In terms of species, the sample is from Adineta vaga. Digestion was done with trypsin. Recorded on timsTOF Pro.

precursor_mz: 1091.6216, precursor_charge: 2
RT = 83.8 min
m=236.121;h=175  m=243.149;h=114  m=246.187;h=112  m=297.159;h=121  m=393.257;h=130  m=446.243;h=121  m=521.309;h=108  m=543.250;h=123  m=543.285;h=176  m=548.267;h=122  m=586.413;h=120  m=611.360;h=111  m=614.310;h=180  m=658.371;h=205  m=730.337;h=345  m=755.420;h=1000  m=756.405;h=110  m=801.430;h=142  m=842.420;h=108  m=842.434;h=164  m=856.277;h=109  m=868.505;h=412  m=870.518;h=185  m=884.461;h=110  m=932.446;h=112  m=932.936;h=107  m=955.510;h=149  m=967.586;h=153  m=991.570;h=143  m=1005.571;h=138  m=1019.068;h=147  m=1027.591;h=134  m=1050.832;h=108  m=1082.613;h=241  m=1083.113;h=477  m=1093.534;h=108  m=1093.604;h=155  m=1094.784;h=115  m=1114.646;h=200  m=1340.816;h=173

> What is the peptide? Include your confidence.
- EAVKDADILIFVIPHQFVK (high, 99%)

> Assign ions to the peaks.
y3 = 393.257; y4 = 521.309; b5 = 543.285; b6 = 614.310; y5 = 658.371; y6 = 755.420; b8 = 842.420; y7 = 868.505; b9 = 955.510; y8 = 967.586; y17²⁺ = 991.570; prec-H2O²⁺ = 1082.613; prec-NH3²⁺ = 1083.113; y9 = 1114.646; y11 = 1340.816

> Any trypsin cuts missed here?
1 missed: after K4.

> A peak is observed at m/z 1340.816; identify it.
The peak at m/z 1340.816 is the ion y11, which here means the last 11 residues (LIFVIPHQFVK), charge 1+.

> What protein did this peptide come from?
Glycerol-3-phosphate dehydrogenase [NAD(+)] (XAT740_LOCUS9986, A0A814CDB2, Adineta ricciae), residues 289 to 307; the same sequence is also encoded elsewhere (other genes: 2).

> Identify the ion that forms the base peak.
It is y6 at m/z 755.420: the last 6 residues (PHQFVK), charge 1+.